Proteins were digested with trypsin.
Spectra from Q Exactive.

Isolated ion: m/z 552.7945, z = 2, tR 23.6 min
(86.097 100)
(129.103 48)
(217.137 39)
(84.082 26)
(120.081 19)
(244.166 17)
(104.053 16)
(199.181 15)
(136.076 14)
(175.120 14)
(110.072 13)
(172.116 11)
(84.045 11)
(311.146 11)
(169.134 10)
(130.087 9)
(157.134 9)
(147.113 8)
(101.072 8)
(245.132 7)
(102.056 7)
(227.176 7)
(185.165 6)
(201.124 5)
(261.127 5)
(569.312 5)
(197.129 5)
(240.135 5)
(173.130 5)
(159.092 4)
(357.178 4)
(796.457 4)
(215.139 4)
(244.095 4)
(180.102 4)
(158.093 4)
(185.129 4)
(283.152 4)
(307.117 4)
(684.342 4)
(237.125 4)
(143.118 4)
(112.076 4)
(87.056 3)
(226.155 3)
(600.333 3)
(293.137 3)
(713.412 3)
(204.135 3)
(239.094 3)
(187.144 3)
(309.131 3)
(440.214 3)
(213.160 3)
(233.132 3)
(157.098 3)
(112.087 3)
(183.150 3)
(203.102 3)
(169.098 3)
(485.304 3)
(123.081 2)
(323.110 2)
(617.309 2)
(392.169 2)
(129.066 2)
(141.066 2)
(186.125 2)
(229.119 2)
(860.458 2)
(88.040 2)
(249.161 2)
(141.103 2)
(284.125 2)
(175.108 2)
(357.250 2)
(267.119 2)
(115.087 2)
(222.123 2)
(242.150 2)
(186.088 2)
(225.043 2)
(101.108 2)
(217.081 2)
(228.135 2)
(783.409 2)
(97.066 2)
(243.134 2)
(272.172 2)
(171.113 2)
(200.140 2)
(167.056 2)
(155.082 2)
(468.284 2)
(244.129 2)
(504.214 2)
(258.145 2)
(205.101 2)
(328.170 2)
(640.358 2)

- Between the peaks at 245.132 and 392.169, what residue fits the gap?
  The residue mass of methionine (M) with oxidation is 147.035, which matches the gap of 147.037.

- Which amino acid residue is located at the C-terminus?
  K (lysine).

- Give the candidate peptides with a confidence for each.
  - MIM[Oxidation]IDQLPK [0.95]

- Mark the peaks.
  86.097: imm L/I, 129.103: y1-H2O, 217.137: a2, 84.082: imm K-NH3, 244.166: y2, 104.053: imm M, 84.045: imm Q-NH3, 130.087: y1-NH3, 147.113: y1, 101.072: imm Q, 245.132: b2, 357.178: int(IDQ), 796.457: y7-CH4SO, 684.342: b6-CH4SO, 226.155: y2-H2O, 600.333: y5, 713.412: y6, 485.304: y4, 392.169: b3, 860.458: y7, 88.040: imm D, 357.250: y3, 101.108: imm K, 468.284: y4-NH3, 504.214: int(M[Oxidation]IDQ), 328.170: b3-CH4SO

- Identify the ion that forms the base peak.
  Assignment for m/z 86.097: imm L/I, i.e. the immonium ion of leucine or isoleucine.

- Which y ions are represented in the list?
  y1, y2, y3, y4, y5, y6 and y7.